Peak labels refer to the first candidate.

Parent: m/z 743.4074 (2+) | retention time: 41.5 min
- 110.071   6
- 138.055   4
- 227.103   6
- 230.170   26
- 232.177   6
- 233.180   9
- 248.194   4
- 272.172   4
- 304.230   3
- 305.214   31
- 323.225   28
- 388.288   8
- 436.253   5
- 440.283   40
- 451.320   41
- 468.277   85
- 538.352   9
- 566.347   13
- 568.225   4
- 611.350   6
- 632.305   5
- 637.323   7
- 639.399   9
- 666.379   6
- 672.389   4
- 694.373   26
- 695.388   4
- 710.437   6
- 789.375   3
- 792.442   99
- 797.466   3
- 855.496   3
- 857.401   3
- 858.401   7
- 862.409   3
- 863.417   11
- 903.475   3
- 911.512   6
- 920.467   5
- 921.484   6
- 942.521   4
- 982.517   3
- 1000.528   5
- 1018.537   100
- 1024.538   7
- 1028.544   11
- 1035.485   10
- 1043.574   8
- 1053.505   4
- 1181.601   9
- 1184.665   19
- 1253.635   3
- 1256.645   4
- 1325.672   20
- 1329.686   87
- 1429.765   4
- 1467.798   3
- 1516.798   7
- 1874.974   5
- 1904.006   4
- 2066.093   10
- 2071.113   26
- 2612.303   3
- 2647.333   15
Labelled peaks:
227.103  PE internal
305.214  whole tag
440.283  a1
451.320  y1
468.277  b1
566.347  y2
568.225  PEPED internal
666.379  a3
694.373  b3
695.388  y3
792.442  y4
903.475  y5-H2O
920.467  b5
921.484  y5
1000.528  y6-H2O
1018.537  y6
Leading candidate: [+304.2071]-YPEPEDK[+304.2071]
Probability correct: 99%
Molecular formula: C55[13C]14H106N10[15N]4O21 | Precursor mass error: -0.4 ppm | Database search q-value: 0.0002 | Species: Rattus norvegicus | Residues the ladder does not order: none

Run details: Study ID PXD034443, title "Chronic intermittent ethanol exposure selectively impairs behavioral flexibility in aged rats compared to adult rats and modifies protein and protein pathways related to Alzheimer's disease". Origin (species): Rattus norvegicus. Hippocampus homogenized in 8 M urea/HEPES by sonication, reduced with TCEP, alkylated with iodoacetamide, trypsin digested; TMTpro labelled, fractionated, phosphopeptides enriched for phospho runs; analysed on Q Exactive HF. Peptides were produced with trypsin as the protease. Recorded on Q Exactive HF.